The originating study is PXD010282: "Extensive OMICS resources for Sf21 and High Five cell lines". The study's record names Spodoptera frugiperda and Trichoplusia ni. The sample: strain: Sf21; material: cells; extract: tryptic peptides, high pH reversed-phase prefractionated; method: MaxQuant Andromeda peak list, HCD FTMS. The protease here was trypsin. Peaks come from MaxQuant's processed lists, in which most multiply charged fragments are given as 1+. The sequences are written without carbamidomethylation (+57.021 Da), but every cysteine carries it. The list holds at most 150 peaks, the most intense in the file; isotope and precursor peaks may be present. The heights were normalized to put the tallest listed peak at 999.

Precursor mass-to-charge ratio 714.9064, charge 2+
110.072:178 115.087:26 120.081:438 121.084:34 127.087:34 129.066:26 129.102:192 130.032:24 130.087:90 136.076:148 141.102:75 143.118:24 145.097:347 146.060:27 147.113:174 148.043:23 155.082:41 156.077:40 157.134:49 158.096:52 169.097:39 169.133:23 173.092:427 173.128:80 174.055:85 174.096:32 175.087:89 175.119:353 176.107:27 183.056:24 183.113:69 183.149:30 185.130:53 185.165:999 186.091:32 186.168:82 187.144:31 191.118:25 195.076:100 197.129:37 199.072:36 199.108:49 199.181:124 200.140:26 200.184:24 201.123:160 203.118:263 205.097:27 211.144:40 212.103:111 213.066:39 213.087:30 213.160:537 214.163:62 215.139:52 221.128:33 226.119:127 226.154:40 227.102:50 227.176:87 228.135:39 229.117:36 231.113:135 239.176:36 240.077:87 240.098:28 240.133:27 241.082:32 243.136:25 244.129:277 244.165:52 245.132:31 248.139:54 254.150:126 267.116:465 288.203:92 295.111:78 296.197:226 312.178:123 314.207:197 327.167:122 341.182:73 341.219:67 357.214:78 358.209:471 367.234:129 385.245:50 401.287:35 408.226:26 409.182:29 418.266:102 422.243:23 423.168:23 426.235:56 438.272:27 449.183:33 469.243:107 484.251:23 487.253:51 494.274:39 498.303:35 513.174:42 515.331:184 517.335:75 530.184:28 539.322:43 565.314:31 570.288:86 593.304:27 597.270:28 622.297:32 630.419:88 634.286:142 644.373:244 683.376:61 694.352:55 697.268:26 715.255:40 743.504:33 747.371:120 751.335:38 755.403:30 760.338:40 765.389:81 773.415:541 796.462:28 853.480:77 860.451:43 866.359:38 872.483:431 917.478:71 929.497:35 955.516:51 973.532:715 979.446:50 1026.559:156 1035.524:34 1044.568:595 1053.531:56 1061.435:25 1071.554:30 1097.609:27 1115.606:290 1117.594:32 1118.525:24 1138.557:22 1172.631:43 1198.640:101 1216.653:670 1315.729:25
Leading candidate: LVTAATVEENILR
Certainty: very strong
Close rivals: none in contention
PTMs: none
Monoisotopic mass: 1427.7984 Da
Share of listed intensity explained: 55%
Residues whose order the peaks leave open: none
Peak labels: y(1) (175.119); y(2) (288.203); y(3) (401.287); y(4) (515.331); y(5) (644.373); y(6) (773.415); y(7) (872.483); y(8) (973.532); y(9) (1044.568); y(10) (1115.606); y(11) (1216.653); y(12) (1315.729); b(2) (213.160); b(3) (314.207); b(4) (385.245); y(4)-17 (498.303); y(6)-18 (755.403); y(8)-18 (955.516); y(9)-18 (1026.559); y(11)-18 (1198.640); b(3)-18 (296.197); b(4)-18 (367.234); b(5)-18 (438.272); b(6)-18 (539.322); a(2) (185.165); internal-TA-28 (145.097); internal-TA-18 (155.082); internal-TA (173.092); internal-VT-28 (173.128); internal-VT-18 (183.113); internal-IL-28 (199.181); internal-NI-28 (200.140); internal-VT (201.123); internal-TAA-18 (226.119); internal-IL (227.176); internal-NI (228.135); internal-VE (229.117); internal-TAA (244.129); internal-NIL (341.219); internal-TA M+1 (174.096); a(2) M+1 (186.168); internal-IL-28 M+1 (200.184); b(2) M+1 (214.163); internal-TAA M+1 (245.132)